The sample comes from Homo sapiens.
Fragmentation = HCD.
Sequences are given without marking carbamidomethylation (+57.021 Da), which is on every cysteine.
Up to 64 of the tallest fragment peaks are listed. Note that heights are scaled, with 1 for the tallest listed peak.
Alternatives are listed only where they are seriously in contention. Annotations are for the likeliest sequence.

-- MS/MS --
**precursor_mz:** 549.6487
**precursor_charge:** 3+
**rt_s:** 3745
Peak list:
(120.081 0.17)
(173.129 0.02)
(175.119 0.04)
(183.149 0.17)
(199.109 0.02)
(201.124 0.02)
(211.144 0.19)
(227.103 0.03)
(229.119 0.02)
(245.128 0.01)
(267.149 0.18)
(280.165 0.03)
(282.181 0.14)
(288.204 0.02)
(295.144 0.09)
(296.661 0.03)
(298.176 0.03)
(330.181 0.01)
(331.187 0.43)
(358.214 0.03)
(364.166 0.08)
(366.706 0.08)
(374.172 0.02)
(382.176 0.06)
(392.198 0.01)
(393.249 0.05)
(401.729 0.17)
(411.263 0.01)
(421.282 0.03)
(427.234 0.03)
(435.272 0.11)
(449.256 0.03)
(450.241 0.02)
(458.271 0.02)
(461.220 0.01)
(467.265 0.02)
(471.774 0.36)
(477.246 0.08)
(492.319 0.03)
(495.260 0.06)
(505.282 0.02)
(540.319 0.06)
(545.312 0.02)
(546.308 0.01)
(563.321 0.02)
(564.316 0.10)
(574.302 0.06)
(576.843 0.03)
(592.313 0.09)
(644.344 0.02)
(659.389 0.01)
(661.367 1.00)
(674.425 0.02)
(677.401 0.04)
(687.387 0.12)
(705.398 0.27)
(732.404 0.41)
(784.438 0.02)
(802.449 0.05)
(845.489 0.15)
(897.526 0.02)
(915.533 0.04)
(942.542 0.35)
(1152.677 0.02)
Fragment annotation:
661.367  y5
331.187  y5^2
732.404  y6
471.774  y8^2
942.542  y8
705.398  b6
211.144  int. LP
267.149  a2
120.081  F immonium
183.149  int. LP-28
845.489  y7
282.181  int. PLA
687.387  b6-18
435.272  y3
564.316  y4
295.144  b2
592.313  b5
477.246  b4-18
366.706  y6^2
364.166  b3-18
382.176  b3
495.260  b4
574.302  b5-18
802.449  b7
175.119  y1
677.401  a6
915.533  b8
298.176  int. SLP
227.103  int. PE
576.843  y10^2
421.282  int. LPLP
280.165  int. SLP-18
492.319  int. PLPLA
1152.677  y10
467.265  a4
897.526  b8-18
784.438  b7-18
199.109  int. PE-28
374.172  int. PEF
644.344  y5-17
201.124  int. SL
173.129  int. SL-28
288.204  y2
411.263  int. SLPL
546.308  y4-18
Sequences that fit:
1. FFSLPLPLAPEFIR (confidence 99%)
PTMs: none; Molecular formula: C83H123N17O18; Theoretical neutral mass: 1645.9232 Da; Matched intensity: 90%; Protein match: BMP/retinoic acid-inducible neural-specific protein 2 (BRINP2, Q9C0B6); Protein positions: 107-120